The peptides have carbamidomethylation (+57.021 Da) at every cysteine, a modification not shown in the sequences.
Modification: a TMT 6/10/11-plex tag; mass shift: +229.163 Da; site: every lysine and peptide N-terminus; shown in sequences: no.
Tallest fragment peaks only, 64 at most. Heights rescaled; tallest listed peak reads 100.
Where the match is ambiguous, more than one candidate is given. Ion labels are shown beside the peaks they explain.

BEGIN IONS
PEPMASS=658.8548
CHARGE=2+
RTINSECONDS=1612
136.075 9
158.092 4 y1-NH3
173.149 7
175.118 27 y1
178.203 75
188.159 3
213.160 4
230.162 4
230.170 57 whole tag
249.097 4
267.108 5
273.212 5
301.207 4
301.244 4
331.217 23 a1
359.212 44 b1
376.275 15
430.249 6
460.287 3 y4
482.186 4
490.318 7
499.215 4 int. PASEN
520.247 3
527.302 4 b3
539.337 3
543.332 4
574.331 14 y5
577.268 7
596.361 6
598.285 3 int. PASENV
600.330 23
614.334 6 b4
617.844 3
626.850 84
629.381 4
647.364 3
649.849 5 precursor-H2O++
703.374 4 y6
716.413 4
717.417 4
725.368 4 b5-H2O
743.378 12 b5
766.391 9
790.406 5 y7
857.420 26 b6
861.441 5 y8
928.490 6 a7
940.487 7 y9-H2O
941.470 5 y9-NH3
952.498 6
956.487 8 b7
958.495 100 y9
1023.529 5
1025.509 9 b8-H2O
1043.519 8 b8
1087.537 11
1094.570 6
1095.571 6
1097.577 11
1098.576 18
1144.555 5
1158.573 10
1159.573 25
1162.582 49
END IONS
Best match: EPASENVSVR
Posterior probability: 99%
Mods: only the fixed ones | Molecular formula: C52[13C]4H94N15[15N]O20 | Precursor error: +1.2 ppm | Explained intensity: 46% | Cleavages seen: 9 of 9 | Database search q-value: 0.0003 | Protein: Pleckstrin homology-like domain family B member 2 (Phldb2, Q8K1N2) | Position in protein: 227-236 | Organism: Mus musculus | Order not fixed by the main ion series: none

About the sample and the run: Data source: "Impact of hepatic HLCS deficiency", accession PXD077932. In terms of species, the sample is from Mus musculus. Conditions of this sample: run type: fraction series; material: liver; genotype: Hlcs floxed; time: 24 h fasted; tmt mix: eGFP-injected control and iCre-injected Hlcs liver knockout; fraction: 15. Protein digestion was performed with trypsin. Recorded with HCD fragmentation (instrument: Orbitrap Fusion Lumos).